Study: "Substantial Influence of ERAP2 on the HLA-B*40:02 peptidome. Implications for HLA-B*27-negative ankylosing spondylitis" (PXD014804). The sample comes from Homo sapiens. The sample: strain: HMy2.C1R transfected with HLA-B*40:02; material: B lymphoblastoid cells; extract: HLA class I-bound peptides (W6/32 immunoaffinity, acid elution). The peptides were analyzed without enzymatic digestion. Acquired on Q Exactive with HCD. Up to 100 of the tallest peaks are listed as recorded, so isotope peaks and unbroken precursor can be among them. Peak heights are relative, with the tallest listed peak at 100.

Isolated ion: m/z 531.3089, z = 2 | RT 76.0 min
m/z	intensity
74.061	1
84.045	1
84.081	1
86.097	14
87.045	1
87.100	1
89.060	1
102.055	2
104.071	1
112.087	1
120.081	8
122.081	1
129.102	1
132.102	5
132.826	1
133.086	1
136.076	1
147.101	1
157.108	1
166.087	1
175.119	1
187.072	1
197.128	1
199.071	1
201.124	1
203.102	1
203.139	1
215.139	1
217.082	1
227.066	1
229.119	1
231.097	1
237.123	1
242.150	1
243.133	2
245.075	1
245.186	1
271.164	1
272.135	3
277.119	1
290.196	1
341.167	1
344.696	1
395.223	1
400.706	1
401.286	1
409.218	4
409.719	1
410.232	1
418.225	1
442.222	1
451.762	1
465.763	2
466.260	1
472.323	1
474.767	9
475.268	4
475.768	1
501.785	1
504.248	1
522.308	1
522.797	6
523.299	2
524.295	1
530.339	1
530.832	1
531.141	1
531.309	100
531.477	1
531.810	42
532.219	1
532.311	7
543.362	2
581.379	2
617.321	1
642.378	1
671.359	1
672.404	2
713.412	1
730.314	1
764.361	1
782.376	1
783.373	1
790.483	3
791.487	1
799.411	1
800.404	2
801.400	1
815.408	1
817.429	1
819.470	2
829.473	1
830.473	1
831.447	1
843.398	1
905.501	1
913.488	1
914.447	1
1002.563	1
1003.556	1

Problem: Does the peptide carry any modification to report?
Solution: Nope.

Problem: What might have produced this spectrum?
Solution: RDIRFELL
Reliability: 0.99

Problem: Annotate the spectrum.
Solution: imm E-H2O 84.045, imm L/I 86.097, imm L/I 13C 87.100, imm E 102.055, imm R-NH3 112.087, imm F 120.081, y1+ 132.102, int DI-CO 201.124, int EL-CO 215.139, int DI 229.119, int EL 243.133, y2+ 245.186, b4++ 271.164, b2+ 272.135, int FE 277.119, b5++ 344.696, b6-NH3++ 400.706, b6++ 409.218, b6++ 13C 409.719, b7++ 465.763, b7++ 13C 466.260, p-H2O++ 522.308, p-NH3++ 522.797, p-NH3++ 13C 523.299, b4-NH3+ 524.295, p++ 531.309, p++ 13C 531.810, p++ 13C2 532.311, b5-NH3+ 671.359, y6+ 790.483, y6+ 13C 791.487, b6-H2O+ 799.411, b6-NH3+ 800.404, b6-NH3+ 13C 801.400, b6+ 817.429, y7+ 905.501, b7-NH3+ 913.488

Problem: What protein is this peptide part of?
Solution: 26S proteasome regulatory subunit 7 (PSMC2, P35998), residues 366 to 373.